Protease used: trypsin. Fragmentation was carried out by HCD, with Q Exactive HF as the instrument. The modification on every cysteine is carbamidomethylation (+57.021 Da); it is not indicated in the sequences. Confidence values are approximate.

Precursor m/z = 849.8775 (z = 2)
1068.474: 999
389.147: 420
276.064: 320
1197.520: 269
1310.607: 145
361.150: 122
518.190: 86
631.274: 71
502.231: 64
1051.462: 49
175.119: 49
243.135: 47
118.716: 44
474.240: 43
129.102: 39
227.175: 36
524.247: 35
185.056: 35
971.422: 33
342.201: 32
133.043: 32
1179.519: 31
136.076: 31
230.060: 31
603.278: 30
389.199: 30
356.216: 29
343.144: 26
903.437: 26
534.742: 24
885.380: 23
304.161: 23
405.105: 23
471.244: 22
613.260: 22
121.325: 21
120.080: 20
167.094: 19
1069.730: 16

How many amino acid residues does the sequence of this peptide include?
A total of 14 residues.

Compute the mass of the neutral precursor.
The m/z less the proton mass (1.00728), all multiplied by 2, is 1697.740 Da.

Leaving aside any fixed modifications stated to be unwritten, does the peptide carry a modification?
No, nothing to report.

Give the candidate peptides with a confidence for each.
CDILEPSTMQGYER (confident)

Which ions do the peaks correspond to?
175.119: y1
304.161: y2
524.247: y4
971.422: y8
1068.474: y9
534.742: y9^2+
1197.520: y10
1310.607: y11
276.064: b2
389.147: b3
502.231: b4
631.274: b5
613.260: b5-H2O
133.043: a1
361.150: a3
474.240: a4
603.278: a5
227.175: internal-IL
243.135: internal-LE
342.201: internal-DIL
356.216: internal-ILE
471.244: internal-DILE
136.076: Y immonium

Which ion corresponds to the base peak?
Peak at m/z 1068.474, assigned y9: the last 9 residues (PSTMQGYER), charge 1+.

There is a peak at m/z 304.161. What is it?
The signal at m/z 304.161 is annotated y2: the last 2 residues (ER), charge 1+.

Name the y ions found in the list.
y1, y2, y4, y8, y9, y10 and y11.

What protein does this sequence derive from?
Glutamine synthetase (glnA, A0A944QV44, Candidatus Thiodiazotropha), residues 89 to 102.